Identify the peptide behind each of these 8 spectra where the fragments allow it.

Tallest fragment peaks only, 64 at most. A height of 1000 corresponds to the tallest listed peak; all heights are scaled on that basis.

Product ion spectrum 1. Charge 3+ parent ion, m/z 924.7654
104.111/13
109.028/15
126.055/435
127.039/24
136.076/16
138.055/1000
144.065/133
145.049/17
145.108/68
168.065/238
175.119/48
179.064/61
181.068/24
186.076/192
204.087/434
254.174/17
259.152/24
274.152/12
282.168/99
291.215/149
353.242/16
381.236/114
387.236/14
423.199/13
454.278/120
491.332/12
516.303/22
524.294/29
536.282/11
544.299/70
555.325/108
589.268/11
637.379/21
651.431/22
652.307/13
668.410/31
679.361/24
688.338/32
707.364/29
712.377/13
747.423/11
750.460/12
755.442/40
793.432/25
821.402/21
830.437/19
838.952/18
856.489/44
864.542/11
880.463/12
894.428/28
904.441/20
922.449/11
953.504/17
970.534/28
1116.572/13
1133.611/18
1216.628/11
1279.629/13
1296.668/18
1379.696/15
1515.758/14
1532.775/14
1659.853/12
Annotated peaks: -
Peptide call: none found
Observed mass: 2771.274 Da

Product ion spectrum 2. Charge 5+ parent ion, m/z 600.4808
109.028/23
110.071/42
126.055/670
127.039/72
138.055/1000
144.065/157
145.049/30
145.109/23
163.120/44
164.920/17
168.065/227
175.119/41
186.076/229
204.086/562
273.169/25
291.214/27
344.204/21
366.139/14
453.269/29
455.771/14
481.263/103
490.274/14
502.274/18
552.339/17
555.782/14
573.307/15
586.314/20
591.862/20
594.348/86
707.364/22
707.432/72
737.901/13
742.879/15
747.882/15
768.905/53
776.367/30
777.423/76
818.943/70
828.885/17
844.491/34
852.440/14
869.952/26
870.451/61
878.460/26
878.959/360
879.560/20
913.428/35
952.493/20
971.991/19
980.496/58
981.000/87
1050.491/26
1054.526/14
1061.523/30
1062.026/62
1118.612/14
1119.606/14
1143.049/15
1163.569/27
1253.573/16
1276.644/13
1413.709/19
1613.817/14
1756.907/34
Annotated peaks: y(1) 175.119, b(1) 273.169, b(2) 344.204, b(3) 481.263, b(4) 594.348, b(5) 707.432, b(6) 844.491, b(8) 1118.612, a(3) 453.269, HexNAc fragment oxonium 138.055, HexNAc fragment oxonium 144.065, HexNAc-2H2O oxonium 168.065, HexNAc-H2O oxonium 186.076, HexNAc oxonium 204.086, HexHexNAc oxonium 366.139, Y1^3 586.314, Y0^2 777.423, Y1^2 878.959, Y2^2 980.496, Y3^2 1061.523, Y1 1756.907, immonium H 110.071, intact tag 145.109, Y2^2 13C 981.000, Y3^2 13C 1062.026, b(8) 13C 1119.606
Peptide call: (itraq4)-QAHILHHHFNR with an N-glycan of about 1445 Da, composition not settled (0.90)
Observed mass: 2997.368 Da

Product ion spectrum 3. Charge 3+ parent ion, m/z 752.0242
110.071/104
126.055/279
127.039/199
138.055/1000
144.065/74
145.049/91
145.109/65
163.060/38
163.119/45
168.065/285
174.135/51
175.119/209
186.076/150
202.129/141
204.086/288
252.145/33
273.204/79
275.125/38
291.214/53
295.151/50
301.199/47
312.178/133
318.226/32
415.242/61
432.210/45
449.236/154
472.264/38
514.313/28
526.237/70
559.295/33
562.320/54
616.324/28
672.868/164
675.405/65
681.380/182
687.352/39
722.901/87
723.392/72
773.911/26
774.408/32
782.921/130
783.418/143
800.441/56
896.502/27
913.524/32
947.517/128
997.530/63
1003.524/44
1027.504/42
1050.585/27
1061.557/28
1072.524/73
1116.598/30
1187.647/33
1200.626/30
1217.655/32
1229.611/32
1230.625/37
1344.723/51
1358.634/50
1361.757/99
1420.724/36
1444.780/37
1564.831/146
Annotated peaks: y(1) 175.119, y(2) 312.178, y(3) 449.236, y(4) 562.320, y(5) 675.405, y(8) 947.517, y(9) 1061.557, b(1) 202.129, b(2) 301.199, b(3) 415.242, b(4) 472.264, b(5) 559.295, b(6) 687.352, b(7) 800.441, b(8) 913.524, b(9) 1050.585, b(10) 1187.647, y(2)-NH3 295.151, y(3)-NH3 432.210, b(7)-NH3 783.418, b(8)-NH3 896.502, a(1) 174.135, a(2) 273.204, HexNAc fragment oxonium 138.055, HexNAc fragment oxonium 144.065, HexNAc-2H2O oxonium 168.065, HexNAc-H2O oxonium 186.076, HexNAc oxonium 204.086, Y0^2 681.380, Y1^2 782.921, Y0 1361.757, Y1 1564.831, int HH 275.125, immonium H 110.071, intact tag 145.109
Peptide call: (itraq4)-GVN(HexNAc2Hex3)GSQLLHHR (0.90)
Bond coverage: 10 of 10; Protein match: Sperm-associated antigen 11B (Spag11b, Q3UW43); Observed mass: 2253.051 Da

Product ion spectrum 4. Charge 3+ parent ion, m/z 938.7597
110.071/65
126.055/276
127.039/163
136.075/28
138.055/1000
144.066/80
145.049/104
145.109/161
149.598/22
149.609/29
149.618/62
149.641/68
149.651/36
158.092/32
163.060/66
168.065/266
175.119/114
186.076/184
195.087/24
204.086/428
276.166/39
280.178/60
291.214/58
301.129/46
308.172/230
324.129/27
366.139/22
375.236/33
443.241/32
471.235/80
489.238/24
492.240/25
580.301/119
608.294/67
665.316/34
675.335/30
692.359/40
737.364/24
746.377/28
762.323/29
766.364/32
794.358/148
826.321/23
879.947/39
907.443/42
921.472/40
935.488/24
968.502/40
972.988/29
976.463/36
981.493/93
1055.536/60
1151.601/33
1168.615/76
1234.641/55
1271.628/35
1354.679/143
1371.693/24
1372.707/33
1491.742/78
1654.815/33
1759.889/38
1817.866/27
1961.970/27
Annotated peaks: y(1) 175.119, y(2) 276.166, y(3) 375.236, y(10) 1151.601, b(1) 308.172, b(2) 471.235, b(3) 608.294, b(4) 665.316, b(5) 794.358, b(6) 907.443, y(1)-NH3 158.092, y(11)-NH3 1271.628, b(7)-H2O 976.463, a(1) 280.178, a(2) 443.241, a(3) 580.301, a(5) 766.364, HexNAc fragment oxonium 138.055, HexNAc fragment oxonium 144.066, HexNAc-2H2O oxonium 168.065, HexNAc-H2O oxonium 186.076, HexNAc oxonium 204.086, HexHexNAc oxonium 366.139, Y0^2 879.947, Y1^2 981.493, Y1 1961.970, int HG 195.087, int YH 301.129, int HGE 324.129, immonium H 110.071, immonium Y 136.075, intact tag 145.109
Peptide call: (itraq4)-YYHGELSYLN(HexNAc2Hex4)VTR picked at isotope +1 (0.90)
Bond coverage: 9 of 12; Observed mass: 2813.257 Da (M+1 peak)

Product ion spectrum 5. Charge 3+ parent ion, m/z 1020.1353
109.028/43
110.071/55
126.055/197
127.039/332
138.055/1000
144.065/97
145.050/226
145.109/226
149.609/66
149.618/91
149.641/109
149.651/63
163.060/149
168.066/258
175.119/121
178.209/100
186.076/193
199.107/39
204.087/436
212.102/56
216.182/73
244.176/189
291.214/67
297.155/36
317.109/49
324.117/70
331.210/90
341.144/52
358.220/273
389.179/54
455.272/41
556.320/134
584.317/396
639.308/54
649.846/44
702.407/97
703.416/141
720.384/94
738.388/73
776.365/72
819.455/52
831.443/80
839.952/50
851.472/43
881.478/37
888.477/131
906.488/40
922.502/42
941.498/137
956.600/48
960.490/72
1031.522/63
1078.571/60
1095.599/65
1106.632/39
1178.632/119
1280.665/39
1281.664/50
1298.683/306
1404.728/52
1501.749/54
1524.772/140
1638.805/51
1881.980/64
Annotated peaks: y(1) 175.119, y(10) 1095.599, b(1) 244.176, b(2) 358.220, b(3) 455.272, b(4) 584.317, b(6) 738.388, b(7) 851.472, b(8) 922.502, b(10) 1106.632, y(10)-NH3 1078.571, b(6)-H2O 720.384, a(1) 216.182, a(4) 556.320, HexNAc fragment oxonium 138.055, HexNAc fragment oxonium 144.065, HexNAc-2H2O oxonium 168.066, HexNAc-H2O oxonium 186.076, HexNAc oxonium 204.087, Y0^2 839.952, Y1^2 941.498, Y1 1881.980, int NP 212.102, int NPE 341.144, immonium H 110.071, intact tag 145.109
Peptide call: (itraq4)-VNPEPGLAALHFN(HexNAc2Hex6)R picked at isotope +1 (0.90)
Bond coverage: 9 of 13; Protein match: Serine (or cysteine) peptidase inhibitor, clade A (alpha-1 antiproteinase, antitrypsin), member 16 (Serpina16, D3Z660); Observed mass: 3057.384 Da (M+1 peak)

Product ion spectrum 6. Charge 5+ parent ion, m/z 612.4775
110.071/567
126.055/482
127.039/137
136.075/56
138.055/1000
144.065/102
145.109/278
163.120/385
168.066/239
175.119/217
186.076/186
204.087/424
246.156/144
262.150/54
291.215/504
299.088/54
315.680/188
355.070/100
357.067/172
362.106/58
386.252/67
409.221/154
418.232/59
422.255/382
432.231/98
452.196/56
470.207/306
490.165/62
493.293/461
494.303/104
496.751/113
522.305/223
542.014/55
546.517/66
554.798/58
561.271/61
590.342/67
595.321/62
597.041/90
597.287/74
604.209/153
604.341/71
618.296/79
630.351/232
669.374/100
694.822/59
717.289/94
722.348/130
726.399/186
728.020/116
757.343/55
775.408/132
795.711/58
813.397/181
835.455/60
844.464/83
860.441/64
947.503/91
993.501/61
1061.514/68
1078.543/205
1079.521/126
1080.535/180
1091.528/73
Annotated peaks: y(1) 291.215, y(2) 422.255, y(3) 493.293, y(4) 630.351, y(4)^2 315.680, y(6) 860.441, y(8) 1061.514, y(12)^2 757.343, b(1) 246.156, b(2) 409.221, b(3) 522.305, b(4) 669.374, b(5) 726.399, b(6)^2 432.231, b(7)^2 496.751, b(8)^2 561.271, b(9)^2 618.296, HexNAc fragment oxonium 138.055, HexNAc fragment oxonium 144.065, HexNAc-2H2O oxonium 168.066, HexNAc-H2O oxonium 186.076, HexNAc oxonium 204.087, Y1^4 597.041, Y0^3 728.020, Y1^3 795.711, Y0^2 1091.528, immonium H 110.071, immonium Y 136.075, intact tag 145.109, Y1^4 13C 597.287
Peptide call: (itraq4)-TYLFGHEENSTEHAMK(itraq4) with an N-glycan of about 876 Da, composition not settled (0.90)
Observed mass: 3057.351 Da

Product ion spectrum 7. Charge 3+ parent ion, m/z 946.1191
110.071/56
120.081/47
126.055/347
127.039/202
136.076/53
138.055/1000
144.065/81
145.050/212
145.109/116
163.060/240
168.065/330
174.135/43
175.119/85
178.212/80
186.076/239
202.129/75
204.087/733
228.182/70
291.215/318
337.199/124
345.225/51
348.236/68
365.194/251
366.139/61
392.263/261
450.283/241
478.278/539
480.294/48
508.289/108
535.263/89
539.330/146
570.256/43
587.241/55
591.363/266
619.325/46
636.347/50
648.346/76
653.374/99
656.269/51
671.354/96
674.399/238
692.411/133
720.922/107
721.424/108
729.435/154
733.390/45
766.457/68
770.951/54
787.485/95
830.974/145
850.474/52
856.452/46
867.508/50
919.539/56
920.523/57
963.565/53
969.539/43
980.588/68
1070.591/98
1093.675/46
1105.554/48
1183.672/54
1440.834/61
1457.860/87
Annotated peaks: y(1) 291.215, y(2) 392.263, y(3) 539.330, y(4) 653.374, y(5) 766.457, y(6) 867.508, y(7) 980.588, y(8) 1093.675, b(1) 202.129, b(2) 365.194, b(3) 478.278, b(4) 591.363, b(5) 692.411, b(7) 919.539, y(4)-NH3 636.347, y(6)-NH3 850.474, y(7)-NH3 963.565, b(5)-H2O 674.399, b(6)-H2O 787.485, a(1) 174.135, a(2) 337.199, a(3) 450.283, HexNAc fragment oxonium 138.055, HexNAc fragment oxonium 144.065, HexNAc-2H2O oxonium 168.065, HexNAc-H2O oxonium 186.076, HexNAc oxonium 204.087, HexHexNAc oxonium 366.139, Y0^2 729.435, Y1^2 830.974, Y0 1457.860, immonium F 120.081, immonium Y 136.076, intact tag 145.109
Peptide call: (itraq4)-GYLLTLN(HexNAc2Hex6)FTK(itraq4) (0.90)
Bond coverage: 9 of 9; Protein match: Lysosome-associated membrane glycoprotein 1 (Lamp1, P11438); Observed mass: 2835.335 Da

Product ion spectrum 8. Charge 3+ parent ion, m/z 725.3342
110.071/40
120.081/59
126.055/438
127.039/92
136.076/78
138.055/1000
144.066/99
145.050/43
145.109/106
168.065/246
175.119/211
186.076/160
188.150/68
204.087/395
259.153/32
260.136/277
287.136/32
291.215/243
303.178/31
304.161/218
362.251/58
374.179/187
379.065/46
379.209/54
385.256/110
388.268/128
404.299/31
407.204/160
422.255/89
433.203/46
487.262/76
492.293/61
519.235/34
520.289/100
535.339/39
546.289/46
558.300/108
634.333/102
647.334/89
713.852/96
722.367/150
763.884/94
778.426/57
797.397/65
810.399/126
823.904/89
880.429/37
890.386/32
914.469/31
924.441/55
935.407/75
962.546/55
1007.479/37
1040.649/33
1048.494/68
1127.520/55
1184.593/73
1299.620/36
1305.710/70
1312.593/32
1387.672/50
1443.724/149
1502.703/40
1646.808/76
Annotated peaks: y(1) 175.119, y(2) 304.161, y(3) 433.203, y(4) 546.289, y(5) 647.334, y(6) 810.399, y(7) 924.441, y(9) 1184.593, b(1) 260.136, b(2) 407.204, b(3) 520.289, b(4) 634.333, b(5) 797.397, y(2)-NH3 287.136, b(6)-H2O 880.429, a(2) 379.209, a(3) 492.293, HexNAc fragment oxonium 138.055, HexNAc fragment oxonium 144.066, HexNAc-2H2O oxonium 168.065, HexNAc-H2O oxonium 186.076, HexNAc oxonium 204.087, Y0^2 722.367, Y1^2 823.904, Y0 1443.724, Y1 1646.808, immonium F 120.081, immonium Y 136.076, intact tag 145.109
Peptide call: (itraq4)-DFLN(HexNAc2Hex2)YTLEER (0.90)
Bond coverage: 9 of 9; Protein match: Solute carrier family 2, facilitated glucose transporter member 3 (Slc2a3, P32037); Observed mass: 2172.981 Da

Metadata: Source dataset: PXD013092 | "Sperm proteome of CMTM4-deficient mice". This one is from Mus musculus. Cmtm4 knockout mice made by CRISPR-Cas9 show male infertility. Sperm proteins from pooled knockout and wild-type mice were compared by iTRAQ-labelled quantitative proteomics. Conditions of this sample: material: sperm; itraq mix: Cmtm4 knockout and wild type. Proteins were digested with trypsin. Data were collected on Q Exactive.